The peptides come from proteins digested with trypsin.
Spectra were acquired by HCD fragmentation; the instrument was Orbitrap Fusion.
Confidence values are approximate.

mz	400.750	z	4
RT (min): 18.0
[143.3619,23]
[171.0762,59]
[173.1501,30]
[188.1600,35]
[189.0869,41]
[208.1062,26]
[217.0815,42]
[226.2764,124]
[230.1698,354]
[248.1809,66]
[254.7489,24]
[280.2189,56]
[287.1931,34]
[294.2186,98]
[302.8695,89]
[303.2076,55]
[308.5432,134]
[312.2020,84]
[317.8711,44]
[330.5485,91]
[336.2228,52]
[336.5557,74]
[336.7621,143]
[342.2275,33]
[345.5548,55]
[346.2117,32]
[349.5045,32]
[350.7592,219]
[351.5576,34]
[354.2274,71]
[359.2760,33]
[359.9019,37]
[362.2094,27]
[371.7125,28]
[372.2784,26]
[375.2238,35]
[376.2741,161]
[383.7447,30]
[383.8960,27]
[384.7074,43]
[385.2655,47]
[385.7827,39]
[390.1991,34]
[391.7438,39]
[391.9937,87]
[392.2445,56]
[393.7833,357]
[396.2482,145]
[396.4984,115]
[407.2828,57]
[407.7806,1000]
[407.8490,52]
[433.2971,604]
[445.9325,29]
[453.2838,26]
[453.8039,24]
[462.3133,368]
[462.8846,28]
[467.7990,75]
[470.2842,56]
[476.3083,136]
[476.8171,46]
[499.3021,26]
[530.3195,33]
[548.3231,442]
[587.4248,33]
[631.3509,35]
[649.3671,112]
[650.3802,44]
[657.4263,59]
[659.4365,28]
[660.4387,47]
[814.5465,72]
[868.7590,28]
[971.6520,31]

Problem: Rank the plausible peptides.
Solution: {"[+229.1629]-K[+229.1629]LNHTDGK[+229.1629]": "99%"}

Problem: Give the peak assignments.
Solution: 376.2741 y1 | 433.2971 y2 | 548.3231 y3 | 649.3671 y4 | 587.4248 b1 | 294.2186 b1++ | 350.7592 b2++ | 814.5465 b3 | 407.7806 b3++ | 476.3083 b4++ | 317.8711 b4+++ | 351.5576 b5+++ | 530.3195 y3-H2O | 631.3509 y4-H2O | 384.7074 y5-H2O++ | 467.7990 b4-NH3++ | 396.2482 parent-H2O++++ | 396.4984 parent-NH3++++ | 189.0869 int. TD-CO | 217.0815 int. TD | 230.1698 whole tag

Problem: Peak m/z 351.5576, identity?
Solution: The ion observed at m/z 351.5576 is b5+++. It represents the first 5 residues (KLNHT), charge 3+.